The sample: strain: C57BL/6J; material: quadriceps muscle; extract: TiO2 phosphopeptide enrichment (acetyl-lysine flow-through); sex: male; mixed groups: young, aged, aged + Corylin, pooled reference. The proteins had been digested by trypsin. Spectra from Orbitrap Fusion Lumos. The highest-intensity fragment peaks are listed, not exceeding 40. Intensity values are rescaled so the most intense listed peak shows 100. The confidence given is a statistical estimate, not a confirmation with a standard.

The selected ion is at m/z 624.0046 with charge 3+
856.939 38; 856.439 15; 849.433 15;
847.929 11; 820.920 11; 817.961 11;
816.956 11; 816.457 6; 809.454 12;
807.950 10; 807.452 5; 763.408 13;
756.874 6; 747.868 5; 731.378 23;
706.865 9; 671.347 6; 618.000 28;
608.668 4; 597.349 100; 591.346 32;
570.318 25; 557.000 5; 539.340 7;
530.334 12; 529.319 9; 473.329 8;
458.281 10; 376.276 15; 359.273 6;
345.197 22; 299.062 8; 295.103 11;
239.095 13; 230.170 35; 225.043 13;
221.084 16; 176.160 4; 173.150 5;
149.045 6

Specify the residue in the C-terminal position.
That is lysine (K).

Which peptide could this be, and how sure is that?
[TMT6plex]-DIASDY[Phospho]K[TMT6plex]YK[TMT6plex], 90%; else [TMT6plex]-DIASDYK[TMT6plex]Y[Phospho]K[TMT6plex], 5%

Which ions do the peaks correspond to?
tag ion	230.170
b1	345.197
y1	376.276
b2	458.281
b3	529.319
y2	539.340
y4^2+	570.318
p-H3PO4^3+	591.346
p-H2O^3+	618.000
y6^2+	671.347
y7^2+	706.865
b5	731.378
b8^2+	747.868
y8^2+	763.408